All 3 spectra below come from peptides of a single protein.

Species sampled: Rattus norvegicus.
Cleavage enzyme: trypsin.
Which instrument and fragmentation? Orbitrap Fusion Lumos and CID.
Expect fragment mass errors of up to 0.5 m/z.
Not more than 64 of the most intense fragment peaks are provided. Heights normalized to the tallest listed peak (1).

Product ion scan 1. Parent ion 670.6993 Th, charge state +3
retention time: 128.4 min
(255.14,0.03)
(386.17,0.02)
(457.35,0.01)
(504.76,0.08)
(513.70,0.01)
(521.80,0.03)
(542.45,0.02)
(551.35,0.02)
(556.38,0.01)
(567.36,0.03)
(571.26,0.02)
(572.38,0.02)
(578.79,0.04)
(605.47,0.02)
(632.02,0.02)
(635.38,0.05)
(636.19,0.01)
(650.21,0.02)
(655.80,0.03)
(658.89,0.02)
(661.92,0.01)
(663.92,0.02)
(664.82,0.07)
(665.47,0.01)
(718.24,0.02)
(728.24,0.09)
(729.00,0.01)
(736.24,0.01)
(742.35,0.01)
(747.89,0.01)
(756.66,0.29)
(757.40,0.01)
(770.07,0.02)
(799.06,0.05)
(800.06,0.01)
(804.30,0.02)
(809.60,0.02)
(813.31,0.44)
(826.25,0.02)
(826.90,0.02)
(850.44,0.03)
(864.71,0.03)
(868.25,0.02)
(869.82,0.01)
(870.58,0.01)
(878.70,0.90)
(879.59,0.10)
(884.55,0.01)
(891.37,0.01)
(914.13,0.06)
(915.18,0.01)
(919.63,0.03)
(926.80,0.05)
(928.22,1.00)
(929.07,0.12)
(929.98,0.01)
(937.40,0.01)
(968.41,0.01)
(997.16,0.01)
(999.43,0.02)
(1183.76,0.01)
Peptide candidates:
1. (+229.16)-YYK(+229.16)ENLGQGIMVH (0.99)
Ions assigned:
- y2, 255.14
- y3, 386.17
- b4^2, 521.80
- b5^2, 578.79
- b6^2, 635.38
- b7^2, 663.92
- precursor-18^3, 664.82
- y11^2 or b8^2, 728.24
- b9^2, 756.66
- y12^2, 809.60
- b10^2, 813.31
- b11^2, 878.70
- b12^2, 928.22

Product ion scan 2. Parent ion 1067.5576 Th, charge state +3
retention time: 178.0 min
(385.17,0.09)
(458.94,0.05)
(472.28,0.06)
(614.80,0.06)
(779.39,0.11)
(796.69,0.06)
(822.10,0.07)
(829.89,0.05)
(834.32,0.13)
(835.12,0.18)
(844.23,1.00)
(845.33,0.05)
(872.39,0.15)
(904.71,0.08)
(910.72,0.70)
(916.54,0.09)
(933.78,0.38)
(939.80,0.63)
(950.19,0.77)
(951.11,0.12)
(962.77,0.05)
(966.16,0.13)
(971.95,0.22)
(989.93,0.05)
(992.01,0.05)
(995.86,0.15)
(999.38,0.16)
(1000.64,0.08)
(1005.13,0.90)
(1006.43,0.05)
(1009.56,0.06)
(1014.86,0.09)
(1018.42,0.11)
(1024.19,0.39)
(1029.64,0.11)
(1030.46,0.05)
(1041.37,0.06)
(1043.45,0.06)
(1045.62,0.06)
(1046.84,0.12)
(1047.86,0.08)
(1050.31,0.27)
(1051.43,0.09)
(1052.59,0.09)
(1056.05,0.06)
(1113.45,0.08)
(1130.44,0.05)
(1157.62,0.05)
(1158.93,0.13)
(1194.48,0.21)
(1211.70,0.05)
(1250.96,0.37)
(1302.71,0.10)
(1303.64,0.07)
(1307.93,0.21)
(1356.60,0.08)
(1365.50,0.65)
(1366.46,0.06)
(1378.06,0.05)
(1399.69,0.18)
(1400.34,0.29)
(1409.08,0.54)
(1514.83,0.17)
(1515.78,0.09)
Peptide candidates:
1. (+229.16)-ESGYLHIQATK(+229.16)PDTVGC(+57.02)ALNDSPVGL (0.99)
Ions assigned:
- y4, 385.17
- b6^2, 458.94
- y5, 472.28
- b9^2, 614.80
- b5, 779.39
- b19^3, 834.32
- b11^2, 844.23
- b20^3, 872.39
- b21^3, 910.72
- b6, 916.54
- b22^3, 939.80
- b13^2, 950.19
- b23^3, 971.95
- b14^2, 1000.64
- b24^3, 1005.13
- b25^3, 1024.19
- b7, 1029.64
- b7 13C, 1030.46
- y10, 1045.62
- b15^2, 1050.31
- b8, 1157.62
- b17^2, 1158.93
- b18^2, 1194.48
- b19^2, 1250.96
- y13, 1302.71
- y13 13C, 1303.64
- b20^2, 1307.93
- b21^2, 1365.50
- b22-18^2 or y14-18, 1399.69
- b22^2, 1409.08
- y15, 1514.83
- y15 13C, 1515.78

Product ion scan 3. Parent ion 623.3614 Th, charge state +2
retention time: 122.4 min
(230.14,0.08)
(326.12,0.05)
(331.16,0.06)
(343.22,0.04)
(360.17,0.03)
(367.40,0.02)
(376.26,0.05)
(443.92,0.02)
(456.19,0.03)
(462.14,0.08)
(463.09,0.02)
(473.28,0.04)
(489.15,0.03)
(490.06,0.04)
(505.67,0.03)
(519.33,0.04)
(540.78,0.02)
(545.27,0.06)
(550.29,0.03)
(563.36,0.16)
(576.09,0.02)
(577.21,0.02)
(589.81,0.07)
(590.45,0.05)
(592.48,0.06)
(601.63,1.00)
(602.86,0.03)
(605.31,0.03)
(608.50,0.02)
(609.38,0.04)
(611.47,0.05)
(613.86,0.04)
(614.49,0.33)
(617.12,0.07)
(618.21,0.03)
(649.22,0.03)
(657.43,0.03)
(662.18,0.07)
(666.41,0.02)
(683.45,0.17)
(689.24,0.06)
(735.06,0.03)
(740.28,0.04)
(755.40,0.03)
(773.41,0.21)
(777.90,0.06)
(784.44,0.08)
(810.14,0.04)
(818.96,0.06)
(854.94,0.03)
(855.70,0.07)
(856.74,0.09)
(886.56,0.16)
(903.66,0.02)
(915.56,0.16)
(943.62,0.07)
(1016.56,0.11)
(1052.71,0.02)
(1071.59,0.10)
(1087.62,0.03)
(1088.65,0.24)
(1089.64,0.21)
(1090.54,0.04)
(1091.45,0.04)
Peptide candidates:
1. (+229.16)-TMTPLLGQR (0.99)
Ions assigned:
- b1, 331.16
- y3-17, 343.22
- y3, 360.17
- b2, 462.14
- b2 13C, 463.09
- y4, 473.28
- b3-18, 545.27
- b3, 563.36
- precursor-18^2, 614.49
- y6-17, 666.41
- y6, 683.45
- b5-18, 755.40
- b5, 773.41
- y7, 784.44
- b6, 886.56
- y8, 915.56
- b7, 943.62
- b8, 1071.59

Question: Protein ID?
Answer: Epoxide hydrolase 1 (Ephx1, P07687).

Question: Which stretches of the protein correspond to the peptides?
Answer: TMTPLLGQR (259-267), ESGYLHIQATKPDTVGCALNDSPVGL (296-321), YYKENLGQGIMVH (373-385).

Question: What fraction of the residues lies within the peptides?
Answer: 48 out of 455 residues (11%).